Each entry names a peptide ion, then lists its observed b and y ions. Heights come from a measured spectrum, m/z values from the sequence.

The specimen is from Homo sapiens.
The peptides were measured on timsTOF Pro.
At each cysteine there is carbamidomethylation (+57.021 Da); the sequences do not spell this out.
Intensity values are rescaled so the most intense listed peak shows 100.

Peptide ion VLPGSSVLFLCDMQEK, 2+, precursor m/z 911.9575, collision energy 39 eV
367.234 48 b4+
535.254 75 y4+
541.298 81 b6+
640.366 57 b7+
650.281 45 y5+
753.451 6 b8+
810.312 34 y6+
900.519 52 b9+
923.396 100 y7+
1070.464 52 y8+
1183.549 45 y9+
1282.617 53 y10+
1547.760 44 b14+

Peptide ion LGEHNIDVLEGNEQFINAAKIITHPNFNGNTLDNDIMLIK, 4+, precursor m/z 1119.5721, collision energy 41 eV
373.281 7 y3+
437.214 9 b4+
504.321 6 y4+
551.257 9 b5+
617.405 8 y5+
646.318 9 b12++
664.341 3 b6+
710.839 6 b13++
774.868 5 b14++
779.368 4 b7+
848.402 8 b15++
878.437 5 b8+
909.956 11 y16++
961.966 10 b17++
991.521 1 b9+
997.484 6 b18++
1033.003 10 b19++
1074.586 4 y9+
1120.563 100 b10+
1142.094 4 y20++
1329.188 6 b24++
1548.729 6 b14+

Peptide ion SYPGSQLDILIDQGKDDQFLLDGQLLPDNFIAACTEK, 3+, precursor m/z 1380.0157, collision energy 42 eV
537.234 81 y4+
608.271 54 y5+
679.308 43 y6+
792.392 50 y7+
848.378 43 b8+
896.433 26 y16++
939.460 69 y8+
961.463 80 b9+
1117.552 60 b20++
1265.583 47 y11+
1378.667 42 y12+
1380.690 100 b25++